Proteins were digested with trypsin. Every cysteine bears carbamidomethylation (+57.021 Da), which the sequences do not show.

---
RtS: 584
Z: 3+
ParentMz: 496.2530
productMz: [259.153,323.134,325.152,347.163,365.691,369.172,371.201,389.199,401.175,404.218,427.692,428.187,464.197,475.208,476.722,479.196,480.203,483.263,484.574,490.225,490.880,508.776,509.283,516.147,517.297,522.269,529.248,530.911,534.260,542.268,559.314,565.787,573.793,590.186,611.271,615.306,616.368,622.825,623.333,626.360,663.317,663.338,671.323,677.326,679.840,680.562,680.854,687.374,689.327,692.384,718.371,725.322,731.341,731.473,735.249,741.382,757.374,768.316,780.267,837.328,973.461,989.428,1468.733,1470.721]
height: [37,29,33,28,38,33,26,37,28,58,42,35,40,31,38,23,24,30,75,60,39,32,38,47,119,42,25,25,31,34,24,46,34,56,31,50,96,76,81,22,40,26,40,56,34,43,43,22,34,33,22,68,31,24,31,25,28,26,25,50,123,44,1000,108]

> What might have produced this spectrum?
QNVERDEVLQEK
Assignment confidence: 99%
Next best: none in contention

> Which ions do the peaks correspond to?
404.218 is y3; 517.297 is y4; 259.153 is y4(2+); 616.368 is y5; 508.776 is y8(2+); 622.825 is y10(2+); 679.840 is y11(2+); 542.268 is b9(2+); 671.323 is y11-NH3(2+); 325.152 is b3-NH3; 725.322 is b6-NH3; 427.692 is b7-NH3(2+); 476.722 is b8-H2O(2+)

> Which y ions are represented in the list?
y3, y4, y5, y8, y10 and y11.

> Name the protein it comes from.
Uncharacterized protein LOC104223983 (LOC104223983, A0A1U7WHX5, Nicotiana sylvestris), residues 292 to 303 (other genes whose proteins hold it: 3).

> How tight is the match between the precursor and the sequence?
Since the calculated m/z is 496.2547, the error works out to -3.5 ppm.

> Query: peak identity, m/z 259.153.
Assignment for m/z 259.153: y4(2+), i.e. the last 4 residues (LQEK), charge 2+.